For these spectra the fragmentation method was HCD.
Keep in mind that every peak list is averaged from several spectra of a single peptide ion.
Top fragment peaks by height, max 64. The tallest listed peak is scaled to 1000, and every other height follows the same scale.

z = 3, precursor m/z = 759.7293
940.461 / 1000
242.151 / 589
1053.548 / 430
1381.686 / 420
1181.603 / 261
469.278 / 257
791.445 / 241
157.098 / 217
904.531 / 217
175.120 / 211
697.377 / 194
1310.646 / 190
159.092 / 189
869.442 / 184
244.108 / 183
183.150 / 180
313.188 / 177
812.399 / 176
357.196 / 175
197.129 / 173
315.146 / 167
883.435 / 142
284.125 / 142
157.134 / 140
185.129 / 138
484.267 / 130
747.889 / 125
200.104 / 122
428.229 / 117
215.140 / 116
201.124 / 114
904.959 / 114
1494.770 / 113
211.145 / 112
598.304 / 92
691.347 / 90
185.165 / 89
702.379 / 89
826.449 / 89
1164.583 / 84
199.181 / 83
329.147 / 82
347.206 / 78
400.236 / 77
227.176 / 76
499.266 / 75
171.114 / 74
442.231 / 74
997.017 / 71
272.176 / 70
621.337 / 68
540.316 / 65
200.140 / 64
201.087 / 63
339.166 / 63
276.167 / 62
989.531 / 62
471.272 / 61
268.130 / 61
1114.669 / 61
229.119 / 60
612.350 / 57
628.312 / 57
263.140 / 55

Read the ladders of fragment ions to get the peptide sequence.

Precursor: m/z 759.7293; charge: 3+; neutral mass: 2276.166 Da.

Start at 19.018 (water plus a proton) and follow the y series from the C-terminus:
y1 175.120: +156.102 = R
y2 276.167: +101.047 = T
y3 347.206: +71.039 = A
y4 484.267: +137.061 = H
y5 598.304: +114.037 = N
y6 697.377: +99.073 = V
y7 812.399: +115.022 = D
y8 883.435: +71.036 = A
y9 940.461: +57.026 = G
y10 1053.548: +113.087 = L/I
y11 1181.603: +128.055 = Q
y12 1310.646: +129.043 = E
y13 1381.686: +71.040 = A
y14 1494.770: +113.084 = L/I
Last y ion to whole peptide (MH+): 782.40 = a stretch of undetermined residues

We read the b series from the N-terminus, starting from a proton (1.007):
b? 157.098: +156.091 = perhaps R, or G + V (order unknown)
b? 469.278: +312.180 = a stretch of undetermined residues
b? 540.316: +71.038 = A

Given the precursor mass, the b ion at 540.316 and the y ion at 1494.770 break bonds that are 243.09 apart: perhaps D + Q, or E + N, or G + W (order unknown)

Reading, N- to C-terminus: [gap 156.091][gap 312.180]A[gap 243.09]LAEQLGADVNHATR (unresolved stretches are given as masses). L = Leu or Ile.

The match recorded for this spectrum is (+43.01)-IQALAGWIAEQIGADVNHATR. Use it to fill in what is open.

(+43.01)-I accounts for the 156.091 gap (calc. 156.090).
QAL accounts for the 312.180 gap (calc. 312.180).
GW accounts for the 243.09 gap (calc. 243.101).
Its calculated mass is 2276.166 Da, and the precursor gives 2276.166.

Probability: 99%
Labelled peaks: 157.098 = b1; 157.134 = int AL-CO; 159.092 = W immonium; 171.114 = int IG; 175.120 = y1; 185.129 = int AL; 200.104 = int QA; 201.087 = int AE; 242.151 = int QI; 244.108 = int GW; 268.130 = b2-NH3; 276.167 = y2; 313.188 = int QAL; 315.146 = int AGW; 329.147 = int AEQ; 339.166 = b3-NH3; 347.206 = y3; 357.196 = int GWI; 428.229 = int LAGW; 442.231 = int IAEQ; 469.278 = b4; 484.267 = y4; 540.316 = b5; 598.304 = y5; 691.347 = y13++; 697.377 = y6; 747.889 = y14++; 812.399 = y7; 869.442 = y16++; 883.435 = y8; 904.959 = y17++; 940.461 = y9; 997.017 = y19++; 1053.548 = y10; 1164.583 = y11-NH3; 1181.603 = y11; 1310.646 = y12; 1381.686 = y13; 1494.770 = y14